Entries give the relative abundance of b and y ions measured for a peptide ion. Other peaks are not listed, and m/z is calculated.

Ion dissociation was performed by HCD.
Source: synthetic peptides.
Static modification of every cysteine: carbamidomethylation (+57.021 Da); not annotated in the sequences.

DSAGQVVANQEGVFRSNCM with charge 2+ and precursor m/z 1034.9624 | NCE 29
274.103:16.0 [b_3]
310.089:32.0 [y_2]
331.125:24.0 [b_4]
424.132:10.0 [y_3]
459.183:73.0 [b_5]
558.252:100.0 [b_6]
657.320:34.0 [b_7]
667.265:42.0 [y_5]
728.357:19.0 [b_8]
814.333:89.0 [y_6]
970.423:100.0 [y_8]
1099.466:65.0 [y_9]
1227.525:40.0 [y_10]
1341.567:53.0 [y_11]
1412.604:100.0 [y_12]
1511.673:44.0 [y_13]

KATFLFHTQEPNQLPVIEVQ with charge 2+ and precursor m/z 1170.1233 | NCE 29
147.076:35.0 [y_1]
200.139:3.0 [b_2]
246.145:48.0 [y_2]
301.187:4.0 [b_3]
375.187:11.0 [y_3]
448.255:3.0 [b_4]
488.271:23.0 [y_4]
561.340:10.0 [b_5]
602.311:2.0 [b_10^2+]
684.393:100.0 [y_6]
707.859:6.0 [b_12^2+]
708.408:12.0 [b_6]
771.889:30.0 [b_13^2+]
797.477:9.0 [y_7]
828.431:56.0 [b_14^2+]
845.467:18.0 [b_7]
876.957:13.0 [b_15^2+]
926.491:19.0 [b_16^2+]
946.515:8.0 [b_8]
983.033:9.0 [b_17^2+]
1047.555:8.0 [b_18^2+]
1074.573:12.0 [b_9]
1097.089:3.0 [b_19^2+]
1136.631:7.0 [y_10]
1203.616:29.0 [b_10]
1414.711:2.0 [b_12]
1542.770:2.0 [b_13]
1655.854:1.0 [b_14]

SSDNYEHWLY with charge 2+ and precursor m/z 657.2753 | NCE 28
175.071:40.0 [b_2]
182.081:100.0 [y_1]
290.098:12.0 [b_3]
295.165:17.0 [y_2]
404.141:11.0 [b_4]
417.157:1.0 [b_7^2+]
481.245:5.0 [y_3]
510.196:13.0 [b_8^2+]
566.738:3.0 [b_9^2+]
567.205:8.0 [b_5]
618.303:18.0 [y_4]
696.247:3.0 [b_6]
747.346:16.0 [y_5]
833.306:32.0 [b_7]
910.409:15.0 [y_6]
1019.385:62.0 [b_8]
1024.452:17.0 [y_7]
1132.469:49.0 [b_9]
1139.479:30.0 [y_8]
1226.511:3.0 [y_9]

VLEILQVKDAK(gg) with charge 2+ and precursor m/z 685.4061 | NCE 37
213.160:100.0 [b_2]
261.156:28.0 [y_1]
332.193:18.0 [y_2]
342.202:59.0 [b_3]
447.220:10.0 [y_3]
455.286:11.0 [b_4]
575.315:43.0 [y_4]
674.383:22.0 [y_5]
802.442:12.0 [y_6]
915.526:22.0 [y_7]

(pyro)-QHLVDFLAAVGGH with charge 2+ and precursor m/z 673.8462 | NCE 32
156.077:29.0 [y_1]
213.098:10.0 [y_2]
249.098:100.0 [b_2]
270.120:32.0 [y_3]
362.182:97.0 [b_3]
369.188:20.0 [y_4]
440.225:14.0 [y_5]
461.251:20.0 [b_4]
511.262:13.0 [y_6]
576.278:13.0 [b_5]
624.346:13.0 [y_7]
723.346:9.0 [b_6]
771.415:10.0 [y_8]
836.430:5.0 [b_7]
886.442:36.0 [y_9]
907.467:4.0 [b_8]
978.504:4.0 [b_9]
985.510:18.0 [y_10]
1077.573:2.0 [b_10]
1098.594:5.0 [y_11]